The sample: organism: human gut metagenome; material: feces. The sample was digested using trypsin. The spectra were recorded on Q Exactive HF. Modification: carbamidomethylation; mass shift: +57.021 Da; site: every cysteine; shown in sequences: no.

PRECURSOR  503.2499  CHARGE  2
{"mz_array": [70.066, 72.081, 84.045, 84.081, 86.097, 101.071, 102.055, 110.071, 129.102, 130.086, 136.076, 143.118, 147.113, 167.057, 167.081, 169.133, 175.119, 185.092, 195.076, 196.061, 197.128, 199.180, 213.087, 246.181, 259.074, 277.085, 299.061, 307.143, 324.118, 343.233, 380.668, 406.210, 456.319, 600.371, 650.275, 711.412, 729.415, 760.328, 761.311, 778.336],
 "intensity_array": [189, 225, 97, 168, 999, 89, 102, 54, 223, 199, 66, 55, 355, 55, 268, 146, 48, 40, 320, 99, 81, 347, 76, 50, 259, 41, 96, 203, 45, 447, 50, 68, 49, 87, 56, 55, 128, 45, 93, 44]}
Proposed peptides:
- EM[+15.9949]EGSLPVK [99%]
Modifications: oxidation on M2 | Molecular formula: C42H72N10O16S | Calculated mass: 1004.4848 Da | Intensity explained: 64% | Precursor neutral mass: 1004.485 Da | Residues whose order the peaks leave open: E1-M2, G4-S5
Fragment ions:
m/z 70.066: Imm-P
m/z 72.081: Imm-V
m/z 84.045: Imm-E-H2O
m/z 84.081: Imm-K-NH3
m/z 86.097: Imm-L/I
m/z 102.055: a1
m/z 129.102: y1-H2O
m/z 130.086: y1-NH3
m/z 147.113: y1
m/z 169.133: internal PV-CO
m/z 197.128: internal PV
m/z 213.087: b2-CH4SO
m/z 246.181: y2
m/z 259.074: b2-H2O
m/z 277.085: b2
m/z 343.233: y3
m/z 456.319: y4
m/z 600.371: y6
m/z 729.415: y7